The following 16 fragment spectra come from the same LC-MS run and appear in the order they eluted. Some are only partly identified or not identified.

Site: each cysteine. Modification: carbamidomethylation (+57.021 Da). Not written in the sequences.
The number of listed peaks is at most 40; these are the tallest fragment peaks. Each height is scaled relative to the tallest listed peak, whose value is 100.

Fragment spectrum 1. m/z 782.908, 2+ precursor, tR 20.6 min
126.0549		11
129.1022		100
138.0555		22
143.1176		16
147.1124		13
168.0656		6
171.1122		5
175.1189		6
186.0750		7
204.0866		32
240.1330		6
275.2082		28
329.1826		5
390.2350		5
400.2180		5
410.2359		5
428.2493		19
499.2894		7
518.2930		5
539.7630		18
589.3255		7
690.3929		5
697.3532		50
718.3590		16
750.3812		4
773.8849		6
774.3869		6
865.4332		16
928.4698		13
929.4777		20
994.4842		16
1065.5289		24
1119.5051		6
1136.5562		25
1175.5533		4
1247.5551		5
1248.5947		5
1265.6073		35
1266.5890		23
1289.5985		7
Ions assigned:
ion	m/z
y1	147.1124
y2	275.2082
y3	390.2350
y4	518.2930
y5	589.3255
y7	865.4332
y8	994.4842
y9	1065.5289
y10	1136.5562
y11	1265.6073
y12++	697.3532
b2	171.1122
b4	428.2493
b5	499.2894
b12	1289.5985
y1-H2O	129.1022
b4-H2O	410.2359
a2	143.1176
prec-NH3++	773.8849
int KEA	329.1826
int KEAA	400.2180
prec-NH3++ 13C	774.3869
Assignment: AVKEAAEFEAQDKK via the M+1 peak [99%]
Calculated monoisotopic mass: 1562.7940 Da | Intensity explained: 66% | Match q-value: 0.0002 | Measured neutral mass: 1563.801 Da (M+1 peak)

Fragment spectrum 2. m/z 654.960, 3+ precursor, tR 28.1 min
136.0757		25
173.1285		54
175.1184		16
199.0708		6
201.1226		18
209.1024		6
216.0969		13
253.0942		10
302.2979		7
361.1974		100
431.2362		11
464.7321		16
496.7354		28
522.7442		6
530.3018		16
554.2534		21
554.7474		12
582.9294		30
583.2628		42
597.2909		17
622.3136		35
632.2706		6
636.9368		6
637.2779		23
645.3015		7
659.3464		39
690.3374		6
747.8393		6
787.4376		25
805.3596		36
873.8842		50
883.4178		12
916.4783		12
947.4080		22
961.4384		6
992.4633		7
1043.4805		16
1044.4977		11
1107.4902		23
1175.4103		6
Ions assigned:
ion	m/z
y1	175.1184
y3	431.2362
y4	530.3018
y5	659.3464
y6	787.4376
y7	916.4783
y9++	597.2909
y11++	690.3374
y12++	747.8393
y13++	805.3596
y14++	873.8842
b2	216.0969
b10	1175.4103
b2-NH3	199.0708
imm(Y)	136.0757
Assignment: SQHDDADNYEKEVQQR via the M+1 peak [99%]
Calculated monoisotopic mass: 1960.8511 Da | Intensity explained: 35% | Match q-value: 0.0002 | Measured neutral mass: 1961.858 Da (M+1 peak)

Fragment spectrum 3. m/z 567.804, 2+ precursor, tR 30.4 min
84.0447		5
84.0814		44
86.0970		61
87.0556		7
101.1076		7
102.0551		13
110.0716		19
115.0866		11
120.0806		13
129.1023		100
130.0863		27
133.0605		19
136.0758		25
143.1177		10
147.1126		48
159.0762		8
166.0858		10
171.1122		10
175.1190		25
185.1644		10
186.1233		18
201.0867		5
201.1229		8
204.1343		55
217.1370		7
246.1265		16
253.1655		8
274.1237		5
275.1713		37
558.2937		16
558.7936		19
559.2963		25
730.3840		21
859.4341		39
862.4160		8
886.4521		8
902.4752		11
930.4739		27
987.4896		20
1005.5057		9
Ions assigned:
ion	m/z
y1	147.1126
y2	204.1343
y3	275.1713
b7	859.4341
b8	930.4739
b9	987.4896
y1-H2O	129.1023
y1-NH3	130.0863
y2-H2O	186.1233
b2-NH3	253.1655
a8	902.4752
prec-H2O++	558.2937
prec-NH3++	558.7936
int EA	201.0867
int LS	201.1229
imm(E-H2O)	84.0447
imm(K-NH3)	84.0814
imm(L/I)	86.0970
imm(K)	101.1076
imm(E)	102.0551
prec-NH3++ 13C	559.2963
Assignment: IRELSMEAGK via the M+1 peak [85%]
Calculated monoisotopic mass: 1132.5910 Da | Intensity explained: 71% | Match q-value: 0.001 | Measured neutral mass: 1133.593 Da (M+1 peak)

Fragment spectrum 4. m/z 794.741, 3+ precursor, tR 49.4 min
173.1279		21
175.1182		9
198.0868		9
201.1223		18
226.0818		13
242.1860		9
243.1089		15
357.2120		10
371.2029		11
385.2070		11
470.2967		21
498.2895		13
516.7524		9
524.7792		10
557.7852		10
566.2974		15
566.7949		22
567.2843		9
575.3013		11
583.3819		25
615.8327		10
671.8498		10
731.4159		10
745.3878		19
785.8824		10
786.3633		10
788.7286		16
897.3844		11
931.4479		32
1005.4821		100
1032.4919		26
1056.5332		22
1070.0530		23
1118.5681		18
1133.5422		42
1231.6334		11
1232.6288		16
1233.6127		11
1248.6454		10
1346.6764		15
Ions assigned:
ion	m/z
y3	371.2029
y7	745.3878
y9	931.4479
y10	1032.4919
y10++	516.7524
y11	1133.5422
y11++	567.2843
y12	1232.6288
y20++	1070.0530
b2	243.1089
b9++	524.7792
b10++	575.3013
y21-NH3++	1118.5681
b2-NH3	226.0818
b10-H2O++	566.2974
b10-NH3++	566.7949
b11-NH3	1231.6334
b11-H2O++	615.8327
prec-NH3+++	788.7286
int TV-CO	173.1279
int TV	201.1223
Assignment: QNPDRPINLTVTTGESSSLHSK via the M+1 peak [90%]
Calculated monoisotopic mass: 2380.1983 Da | Intensity explained: 53% | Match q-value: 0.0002 | Measured neutral mass: 2381.201 Da (M+1 peak)

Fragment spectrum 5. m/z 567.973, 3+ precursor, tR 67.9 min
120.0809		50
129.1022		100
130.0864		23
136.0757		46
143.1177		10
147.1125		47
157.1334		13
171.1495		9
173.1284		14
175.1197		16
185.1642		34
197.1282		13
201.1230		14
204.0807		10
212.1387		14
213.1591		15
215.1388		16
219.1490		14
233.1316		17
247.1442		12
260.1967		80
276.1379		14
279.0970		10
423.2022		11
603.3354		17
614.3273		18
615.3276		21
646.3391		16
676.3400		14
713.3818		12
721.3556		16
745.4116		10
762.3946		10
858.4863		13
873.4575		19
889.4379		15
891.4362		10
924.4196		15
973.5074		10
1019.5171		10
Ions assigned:
ion	m/z
y1	147.1125
y2	260.1967
y5	603.3354
y12++	713.3818
b2	276.1379
b3	423.2022
b12++	721.3556
y1-H2O	129.1022
y1-NH3	130.0864
b2-CH4SO	212.1387
imm(F)	120.0809
Assignment: M[Oxidation]KFFIDTAKVEDIK via the M+1 peak [75%]
Measured neutral mass: 1700.897 Da (M+1 peak)

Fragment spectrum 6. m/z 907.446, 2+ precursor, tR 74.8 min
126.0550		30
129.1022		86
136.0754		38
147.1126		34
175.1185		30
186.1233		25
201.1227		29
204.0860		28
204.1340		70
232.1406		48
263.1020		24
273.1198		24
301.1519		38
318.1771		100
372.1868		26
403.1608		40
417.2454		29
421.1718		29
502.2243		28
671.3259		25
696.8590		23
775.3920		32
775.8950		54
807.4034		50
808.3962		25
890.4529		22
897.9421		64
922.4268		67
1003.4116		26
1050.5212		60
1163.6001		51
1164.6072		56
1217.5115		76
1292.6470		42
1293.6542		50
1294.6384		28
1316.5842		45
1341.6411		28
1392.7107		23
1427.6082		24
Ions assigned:
ion	m/z
y1	147.1126
y2	204.1340
y3	318.1771
y4	417.2454
y8	807.4034
y9	922.4268
y10	1050.5212
y11	1163.6001
y12	1292.6470
y15++	775.3920
b2	263.1020
b4	421.1718
b8	890.4529
y1-H2O	129.1022
y2-H2O	186.1233
y3-NH3	301.1519
b4-H2O	403.1608
b5-H2O	502.2243
int TV	201.1227
y15++ 13C	775.8950
y11 13C	1164.6072
y12 13C	1293.6542
Assignment: FDGTVELKDGGFEVNGK via the M+2 peak [99%]
Calculated monoisotopic mass: 1810.8737 Da | Intensity explained: 62% | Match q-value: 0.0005 | Measured neutral mass: 1812.877 Da (M+2 peak)

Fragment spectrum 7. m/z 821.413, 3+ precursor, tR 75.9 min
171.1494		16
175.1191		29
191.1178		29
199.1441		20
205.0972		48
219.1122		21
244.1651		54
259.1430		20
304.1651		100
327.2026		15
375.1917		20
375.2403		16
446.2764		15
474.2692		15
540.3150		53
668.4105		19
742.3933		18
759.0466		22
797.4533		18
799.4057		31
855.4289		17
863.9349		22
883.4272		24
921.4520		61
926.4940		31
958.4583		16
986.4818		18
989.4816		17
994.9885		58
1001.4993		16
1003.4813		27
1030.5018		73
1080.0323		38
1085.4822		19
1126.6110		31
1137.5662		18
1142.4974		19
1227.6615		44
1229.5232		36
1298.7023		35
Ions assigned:
ion	m/z
y1	175.1191
y11	1227.6615
y12	1298.7023
Assignment: YGVGDPVFTEPAIAKNPYDPPGR via the M+2 peak [35%]
Measured neutral mass: 2461.217 Da (M+2 peak)

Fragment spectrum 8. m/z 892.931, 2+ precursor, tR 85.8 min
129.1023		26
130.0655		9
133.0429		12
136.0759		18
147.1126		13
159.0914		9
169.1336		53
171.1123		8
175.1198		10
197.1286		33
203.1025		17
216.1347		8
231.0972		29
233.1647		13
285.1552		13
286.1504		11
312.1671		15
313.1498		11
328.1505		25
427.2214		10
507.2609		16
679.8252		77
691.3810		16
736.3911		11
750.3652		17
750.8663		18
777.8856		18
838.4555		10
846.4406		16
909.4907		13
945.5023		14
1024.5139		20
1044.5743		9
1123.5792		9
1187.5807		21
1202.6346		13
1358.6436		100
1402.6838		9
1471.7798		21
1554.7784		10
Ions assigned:
ion	m/z
y12	1358.6436
y12++	679.8252
y14	1554.7784
y14++	777.8856
b2	231.0972
b3	328.1505
b4	427.2214
a2	203.1025
Assignment: TEPVPDQDELDQLSKA [60%]
Measured neutral mass: 1783.847 Da

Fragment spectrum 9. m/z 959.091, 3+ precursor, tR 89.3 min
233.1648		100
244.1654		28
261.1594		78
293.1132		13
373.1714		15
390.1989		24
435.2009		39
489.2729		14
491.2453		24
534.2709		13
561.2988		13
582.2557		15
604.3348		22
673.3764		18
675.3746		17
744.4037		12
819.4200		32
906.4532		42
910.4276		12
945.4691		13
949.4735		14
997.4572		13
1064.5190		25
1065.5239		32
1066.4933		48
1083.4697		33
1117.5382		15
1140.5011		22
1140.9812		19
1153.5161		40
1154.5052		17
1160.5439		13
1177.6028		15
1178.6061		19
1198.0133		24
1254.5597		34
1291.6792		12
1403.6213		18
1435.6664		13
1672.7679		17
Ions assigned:
ion	m/z
y3	435.2009
y4	534.2709
y6	744.4037
y9	945.4691
y11	1117.5382
Assignment: ITDVMICAGASGVSSCM[Oxidation]GDSGGPLVCQK via the M+2 peak [30%]; alternatively ITDVM[Oxidation]ICAGASGVSSCMGDSGGPLVCQK via the M+2 peak [25%]
Too few site-determining ions to place the modification firmly.
Measured neutral mass: 2874.251 Da (M+2 peak)

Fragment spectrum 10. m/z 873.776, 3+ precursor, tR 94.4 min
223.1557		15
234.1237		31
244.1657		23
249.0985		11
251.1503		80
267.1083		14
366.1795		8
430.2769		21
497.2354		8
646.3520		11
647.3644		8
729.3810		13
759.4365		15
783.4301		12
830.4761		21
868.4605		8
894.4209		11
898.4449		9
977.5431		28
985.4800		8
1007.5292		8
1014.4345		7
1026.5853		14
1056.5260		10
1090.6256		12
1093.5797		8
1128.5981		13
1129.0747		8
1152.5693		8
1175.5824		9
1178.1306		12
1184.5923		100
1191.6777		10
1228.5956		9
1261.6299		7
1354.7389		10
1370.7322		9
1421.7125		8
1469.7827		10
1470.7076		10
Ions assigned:
ion	m/z
y4	430.2769
y6	646.3520
y7	759.4365
y8	830.4761
y9	977.5431
y10	1090.6256
y11	1191.6777
y12	1354.7389
y22++	1184.5923
b2	251.1503
y22-H2O++	1175.5824
a2	223.1557
int PGENV	497.2354
Assignment: IHPGENVGCGKDYTLFALTDGVVR via the M+1 peak [90%]
Calculated monoisotopic mass: 2617.2959 Da | Intensity explained: 53% | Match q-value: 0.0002 | Measured neutral mass: 2618.306 Da (M+1 peak)

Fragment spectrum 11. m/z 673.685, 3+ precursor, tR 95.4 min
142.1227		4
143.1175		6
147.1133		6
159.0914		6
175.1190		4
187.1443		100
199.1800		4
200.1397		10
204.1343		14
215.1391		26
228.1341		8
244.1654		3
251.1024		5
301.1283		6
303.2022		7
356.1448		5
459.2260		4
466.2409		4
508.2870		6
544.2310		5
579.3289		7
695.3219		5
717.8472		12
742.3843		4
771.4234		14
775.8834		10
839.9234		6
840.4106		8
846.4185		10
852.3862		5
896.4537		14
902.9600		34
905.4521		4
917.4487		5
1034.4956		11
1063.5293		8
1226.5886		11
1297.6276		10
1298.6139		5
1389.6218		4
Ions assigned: none
Assignment: no confident match
Measured neutral mass: 2018.033 Da

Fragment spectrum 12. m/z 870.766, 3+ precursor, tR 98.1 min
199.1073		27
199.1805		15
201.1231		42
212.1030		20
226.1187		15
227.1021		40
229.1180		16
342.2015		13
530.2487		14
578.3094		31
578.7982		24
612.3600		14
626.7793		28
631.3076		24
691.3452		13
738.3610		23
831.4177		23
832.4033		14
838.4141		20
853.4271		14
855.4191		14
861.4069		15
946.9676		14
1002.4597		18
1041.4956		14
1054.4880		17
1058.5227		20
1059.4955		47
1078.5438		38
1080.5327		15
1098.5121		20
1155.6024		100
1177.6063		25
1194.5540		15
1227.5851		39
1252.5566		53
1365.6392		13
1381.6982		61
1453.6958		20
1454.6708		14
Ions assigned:
ion	m/z
y5	631.3076
y7	831.4177
y10	1155.6024
y10++	578.3094
y12	1381.6982
y12++	691.3452
b5	612.3600
b7	855.4191
b8	1002.4597
b9	1059.4955
b9++	530.2487
b11	1227.5851
b13	1453.6958
b7-NH3	838.4141
b9-H2O	1041.4956
int PE-CO	199.1073
int TV	201.1231
int PN	212.1030
int GPA	226.1187
int PE	227.1021
Assignment: FLHTLENM[Oxidation]GPAPEPNLTVFYSSK via the M+2 peak [90%]
Calculated monoisotopic mass: 2607.2679 Da | Intensity explained: 60% | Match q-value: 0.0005 | Measured neutral mass: 2609.276 Da (M+2 peak)

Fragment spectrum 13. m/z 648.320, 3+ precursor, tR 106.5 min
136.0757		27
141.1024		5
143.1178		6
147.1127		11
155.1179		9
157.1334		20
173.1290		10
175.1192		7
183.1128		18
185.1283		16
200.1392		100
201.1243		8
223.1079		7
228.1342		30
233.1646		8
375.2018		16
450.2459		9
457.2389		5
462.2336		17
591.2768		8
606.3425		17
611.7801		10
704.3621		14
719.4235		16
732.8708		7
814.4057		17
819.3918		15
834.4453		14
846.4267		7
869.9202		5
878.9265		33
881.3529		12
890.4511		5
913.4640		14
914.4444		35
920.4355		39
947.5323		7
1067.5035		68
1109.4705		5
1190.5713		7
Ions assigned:
ion	m/z
y1	147.1127
y15++	846.4267
a2	223.1079
imm(Y)	136.0757
Assignment: YSFDLDKEAQAIEDAVK via the M+1 peak [50%]
Measured neutral mass: 1941.938 Da (M+1 peak)

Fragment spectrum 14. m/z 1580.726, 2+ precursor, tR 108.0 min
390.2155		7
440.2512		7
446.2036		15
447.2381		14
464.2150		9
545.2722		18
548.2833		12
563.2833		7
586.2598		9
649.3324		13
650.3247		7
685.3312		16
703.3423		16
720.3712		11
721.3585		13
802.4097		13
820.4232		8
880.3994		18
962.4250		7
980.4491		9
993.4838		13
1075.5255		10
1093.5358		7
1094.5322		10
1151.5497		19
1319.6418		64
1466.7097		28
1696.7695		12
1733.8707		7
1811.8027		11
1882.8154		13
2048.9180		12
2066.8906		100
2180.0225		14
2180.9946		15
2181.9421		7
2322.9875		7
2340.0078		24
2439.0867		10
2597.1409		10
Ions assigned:
ion	m/z
y3	390.2155
y4	447.2381
y5	548.2833
y6	649.3324
y7	720.3712
y8	880.3994
y9	993.4838
y10	1094.5322
y11	1151.5497
y13	1319.6418
y14	1466.7097
y16	1696.7695
y17	1811.8027
y18	1882.8154
y20	2066.8906
y21	2180.0225
y22	2340.0078
y23	2439.0867
y25	2597.1409
b4	464.2150
b5	563.2833
b6	650.3247
b7	721.3585
b8	820.4232
b9	980.4491
b10	1093.5358
y22-NH3	2322.9875
b4-H2O	446.2036
b5-H2O	545.2722
b7-H2O	703.3423
b8-H2O	802.4097
b9-H2O	962.4250
b10-H2O	1075.5255
b20-NH3	2048.9180
int PAGTL	440.2512
Assignment: FSQTVSAVCLPSADDDFPAGTLCATTGWGK via the M+1 peak [99%]
Calculated monoisotopic mass: 3158.4325 Da | Intensity explained: 91% | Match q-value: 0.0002 | Measured neutral mass: 3159.437 Da (M+1 peak)

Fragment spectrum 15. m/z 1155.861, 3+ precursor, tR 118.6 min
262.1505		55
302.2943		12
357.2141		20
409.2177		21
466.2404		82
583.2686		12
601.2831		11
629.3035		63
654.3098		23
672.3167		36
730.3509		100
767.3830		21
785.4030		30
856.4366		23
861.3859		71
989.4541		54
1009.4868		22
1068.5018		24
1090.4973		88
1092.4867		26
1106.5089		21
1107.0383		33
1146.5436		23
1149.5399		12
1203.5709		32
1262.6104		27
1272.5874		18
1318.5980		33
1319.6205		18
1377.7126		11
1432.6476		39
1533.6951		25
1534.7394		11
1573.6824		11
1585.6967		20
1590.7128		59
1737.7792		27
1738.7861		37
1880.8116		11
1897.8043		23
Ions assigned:
ion	m/z
y2	262.1505
y3	409.2177
y4	466.2404
y7	861.3859
y8	989.4541
y9	1090.4973
y10	1203.5709
y11	1318.5980
y12	1432.6476
y13	1533.6951
y14	1590.7128
y15	1737.7792
y16	1897.8043
b4	357.2141
b7	672.3167
b8	785.4030
b9	856.4366
b13	1272.5874
y14-NH3	1573.6824
y16-NH3	1880.8116
b7-H2O	654.3098
b8-H2O	767.3830
b11-H2O	1068.5018
y15 13C	1738.7861
Assignment: AALTADEIATEADFFCFGTNDLTQM[Oxidation]TFGFSR via the M+2 peak [99%]
Calculated monoisotopic mass: 3462.5384 Da | Intensity explained: 67% | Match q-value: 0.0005 | Measured neutral mass: 3464.561 Da (M+2 peak)

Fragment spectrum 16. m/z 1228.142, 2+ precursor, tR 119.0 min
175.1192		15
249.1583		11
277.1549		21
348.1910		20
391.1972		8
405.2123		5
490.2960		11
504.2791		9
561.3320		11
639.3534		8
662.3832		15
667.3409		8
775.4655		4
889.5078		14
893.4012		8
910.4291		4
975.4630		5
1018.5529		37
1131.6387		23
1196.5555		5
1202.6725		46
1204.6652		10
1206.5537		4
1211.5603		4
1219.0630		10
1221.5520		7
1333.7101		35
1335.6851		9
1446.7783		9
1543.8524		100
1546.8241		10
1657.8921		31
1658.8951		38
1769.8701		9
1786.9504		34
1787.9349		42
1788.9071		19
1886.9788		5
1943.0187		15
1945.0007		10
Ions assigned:
ion	m/z
y1	175.1192
y4	490.2960
y5	561.3320
y6	662.3832
y7	775.4655
y8	889.5078
y9	1018.5529
y10	1131.6387
y11	1202.6725
y12	1333.7101
y13	1446.7783
y14	1543.8524
y15	1657.8921
y16	1786.9504
y18	1943.0187
b2	277.1549
b3	348.1910
b6	667.3409
b8	910.4291
b8-NH3	893.4012
a2	249.1583
a6	639.3534
int AYGV	391.1972
y15 13C	1658.8951
Assignment: LYAYGVENPIMAIENLTATTLR via the M+2 peak [99%]
Calculated monoisotopic mass: 2452.2672 Da | Intensity explained: 76% | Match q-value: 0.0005 | Measured neutral mass: 2454.269 Da (M+2 peak)

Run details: Digestion enzyme: trypsin.